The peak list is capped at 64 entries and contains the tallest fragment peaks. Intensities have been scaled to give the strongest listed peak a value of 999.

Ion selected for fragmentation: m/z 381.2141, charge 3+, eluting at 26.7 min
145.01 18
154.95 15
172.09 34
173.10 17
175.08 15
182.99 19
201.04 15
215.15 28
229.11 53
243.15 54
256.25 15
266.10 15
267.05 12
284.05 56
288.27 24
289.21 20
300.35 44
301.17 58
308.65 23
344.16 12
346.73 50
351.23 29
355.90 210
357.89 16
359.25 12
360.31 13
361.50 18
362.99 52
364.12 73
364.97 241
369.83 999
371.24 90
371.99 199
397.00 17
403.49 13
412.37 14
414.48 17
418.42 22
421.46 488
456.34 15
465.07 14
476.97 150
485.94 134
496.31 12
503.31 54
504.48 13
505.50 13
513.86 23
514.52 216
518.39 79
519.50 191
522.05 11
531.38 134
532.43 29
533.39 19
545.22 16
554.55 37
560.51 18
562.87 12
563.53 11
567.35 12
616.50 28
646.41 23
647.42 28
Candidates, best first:
1. EVLATPLENR, probability 0.95
Mods: none
Formula: C49H84N14O17
Calculated monoisotopic mass: 1140.6139 Da
Precursor error: +5.8 ppm
Bond coverage: 3 of 9
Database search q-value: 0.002
Taxon: Homo sapiens
Measured neutral mass: 1140.620 Da
Order not fixed by the main ion series: E1-V2, L3-P6, E8-R10
What each peak is: y4 = 531.38, b2 = 229.11, b7^2 = 362.99, b5 or y4-NH3 = 514.52, y4 13C = 532.43

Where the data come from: The analysed material came from Homo sapiens. Sample conditions: strain: ABC-1; material: cells; health: lung adenocarcinoma. The peptides come from proteins digested with trypsin. The spectra come from LTQ Orbitrap, and fragmentation was by CID. Expect fragment mass errors of up to 0.5 m/z.